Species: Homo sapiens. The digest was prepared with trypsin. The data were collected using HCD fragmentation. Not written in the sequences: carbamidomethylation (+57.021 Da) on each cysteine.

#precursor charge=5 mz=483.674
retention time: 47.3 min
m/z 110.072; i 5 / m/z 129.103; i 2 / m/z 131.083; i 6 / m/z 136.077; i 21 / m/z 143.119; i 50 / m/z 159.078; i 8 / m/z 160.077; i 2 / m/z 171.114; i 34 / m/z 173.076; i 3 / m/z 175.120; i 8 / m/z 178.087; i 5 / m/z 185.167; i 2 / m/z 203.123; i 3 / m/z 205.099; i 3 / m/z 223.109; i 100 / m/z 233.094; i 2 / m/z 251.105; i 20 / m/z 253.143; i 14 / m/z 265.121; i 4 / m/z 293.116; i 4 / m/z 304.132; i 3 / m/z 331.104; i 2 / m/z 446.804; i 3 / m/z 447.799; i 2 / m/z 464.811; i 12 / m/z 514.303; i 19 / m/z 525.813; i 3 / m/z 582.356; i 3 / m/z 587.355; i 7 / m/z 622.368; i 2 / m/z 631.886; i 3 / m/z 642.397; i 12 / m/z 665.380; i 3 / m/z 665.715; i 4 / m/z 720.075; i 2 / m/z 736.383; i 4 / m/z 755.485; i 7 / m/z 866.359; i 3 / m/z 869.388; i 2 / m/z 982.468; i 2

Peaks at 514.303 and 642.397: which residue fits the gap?
For a gap of 128.094, the match is lysine (K), with residue mass 128.095.

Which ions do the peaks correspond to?
imm H = 110.072; AS-CO internal = 131.083; imm Y = 136.077; a2 = 143.119; AS internal = 159.078; b2 = 171.114; y1 = 175.120; SY-CO internal = 223.109; SY-H2O internal = 233.094; SY internal = 251.105; YE-CO internal = 265.121; YE internal = 293.116; y4 = 514.303; y9 2+ = 525.813; y10 2+ = 582.356; y16 3+ = 622.368; y11 2+ = 631.886; y5 = 642.397; y17 3+ = 665.380; y17 3+ isotope = 665.715; y6 = 755.485; b8 = 982.468

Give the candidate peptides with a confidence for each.
VASYEEFRGIVLASHLKPLER, probability 99%

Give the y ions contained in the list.
y1, y4, y5, y6, y9, y10, y11, y16 and y17.